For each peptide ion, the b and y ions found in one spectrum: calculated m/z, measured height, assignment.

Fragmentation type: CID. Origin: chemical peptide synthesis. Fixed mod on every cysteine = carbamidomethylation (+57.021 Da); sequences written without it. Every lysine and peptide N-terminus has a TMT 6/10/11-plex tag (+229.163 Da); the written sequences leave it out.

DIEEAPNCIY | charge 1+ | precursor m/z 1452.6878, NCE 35
peak 458.281 / 6 b2
peak 569.239 / 1 y4
peak 587.324 / 30 b3
peak 666.292 / 4 y5
peak 716.366 / 68 b4
peak 737.329 / 3 y6
peak 787.404 / 100 b5
peak 884.456 / 3 b6
peak 998.499 / 12 b7
peak 1108.498 / 1 y9
peak 1158.530 / 34 b8
peak 1271.614 / 42 b9

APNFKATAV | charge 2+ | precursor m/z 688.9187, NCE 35
peak 301.207 / 43 b1
peak 398.260 / 1 b2
peak 508.818 / 32 b5++
peak 512.303 / 4 b3
peak 538.819 / 21 y8++
peak 544.337 / 40 b6++
peak 594.861 / 79 b7++
peak 630.379 / 76 b8++
peak 659.371 / 5 b4
peak 718.466 / 7 y5
peak 865.534 / 8 y6
peak 979.577 / 2 y7
peak 1076.630 / 100 y8

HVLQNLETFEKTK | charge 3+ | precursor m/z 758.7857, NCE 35
peak 354.224 / 3 b4++
peak 367.229 / 30 b1
peak 376.276 / 27 y1
peak 411.245 / 10 b5++
peak 417.794 / 22 y3++
peak 466.298 / 32 b2
peak 467.787 / 6 b6++
peak 477.323 / 21 y2
peak 482.316 / 5 y4++
peak 532.309 / 3 b7++
peak 555.850 / 10 y5++
peak 579.382 / 25 b3
peak 582.832 / 2 b8++
peak 606.374 / 52 y6++
peak 670.895 / 19 y7++
peak 707.440 / 24 b4
peak 720.888 / 10 b10++
peak 727.437 / 38 y8++
peak 784.458 / 21 y9++
peak 821.483 / 11 b5
peak 834.581 / 16 y3
peak 848.488 / 27 y10++
peak 899.517 / 29 b11++
peak 905.030 / 100 y11++
peak 934.567 / 6 b6
peak 950.041 / 8 b12++
peak 954.564 / 94 y12++
peak 963.624 / 13 y4
peak 1063.610 / 22 b7
peak 1110.692 / 10 y5
peak 1164.657 / 3 b8
peak 1211.740 / 10 y6
peak 1340.783 / 10 y7
peak 1440.768 / 8 b10
peak 1453.867 / 2 y8
peak 1567.910 / 2 y9

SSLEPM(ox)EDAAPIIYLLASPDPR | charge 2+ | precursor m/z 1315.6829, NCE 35
peak 404.234 / 7 b2
peak 517.318 / 17 b3
peak 571.283 / 7 y5
peak 642.321 / 7 y6
peak 646.361 / 100 b4
peak 743.414 / 3 b5
peak 755.405 / 7 y7
peak 868.489 / 7 y8
peak 1019.492 / 7 b7
peak 1031.552 / 14 y9
peak 1134.519 / 48 b8
peak 1144.636 / 10 y10
peak 1205.556 / 14 b9
peak 1276.593 / 31 b10
peak 1354.773 / 48 y12
peak 1425.810 / 17 y13
peak 1486.730 / 7 b12
peak 1496.847 / 72 y14
peak 1599.814 / 10 b13
peak 1611.874 / 17 y15
peak 1740.917 / 7 y16
peak 1762.877 / 7 b14
peak 1875.961 / 7 b15
peak 1985.005 / 38 y18
peak 1989.045 / 10 b16

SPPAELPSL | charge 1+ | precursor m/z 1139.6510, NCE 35
peak 582.345 / 7 b4
peak 711.387 / 72 b5
peak 726.403 / 2 y7
peak 823.456 / 99 y8
peak 824.472 / 100 b6
peak 921.524 / 3 b7
peak 1008.556 / 9 b8

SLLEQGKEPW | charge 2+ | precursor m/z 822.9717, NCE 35
peak 302.150 / 7 y2
peak 317.202 / 7 b1
peak 430.286 / 14 b2
peak 543.370 / 14 b3
peak 551.790 / 10 y7++
peak 607.879 / 21 b7++
peak 608.332 / 10 y8++
peak 672.413 / 100 b4
peak 720.927 / 10 b9++
peak 788.450 / 3 y4
peak 800.472 / 28 b5
peak 845.472 / 14 y5
peak 973.530 / 10 y6
peak 1102.573 / 14 y7
peak 1214.751 / 7 b7
peak 1215.657 / 10 y8
peak 1328.741 / 3 y9
peak 1343.793 / 10 b8

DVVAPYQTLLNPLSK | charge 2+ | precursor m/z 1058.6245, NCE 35
peak 345.197 / 32 b1
peak 376.276 / 9 y1
peak 444.266 / 39 b2
peak 463.308 / 14 y2
peak 543.334 / 65 b3
peak 576.392 / 3 y3
peak 614.371 / 87 b4
peak 673.445 / 79 y4
peak 711.424 / 5 b5
peak 751.943 / 2 y11++
peak 787.488 / 47 y5
peak 874.487 / 9 b6
peak 900.572 / 24 y6
peak 1002.546 / 16 b7
peak 1013.656 / 18 y7
peak 1103.593 / 10 b8
peak 1114.703 / 20 y8
peak 1216.677 / 16 b9
peak 1242.762 / 7 y9
peak 1329.762 / 25 b10
peak 1405.825 / 6 y10
peak 1443.804 / 35 b11
peak 1502.878 / 100 y11
peak 1540.857 / 1 b12
peak 1573.915 / 37 y12
peak 1653.941 / 3 b13
peak 1672.984 / 11 y13
peak 1740.973 / 3 b14
peak 1772.052 / 5 y14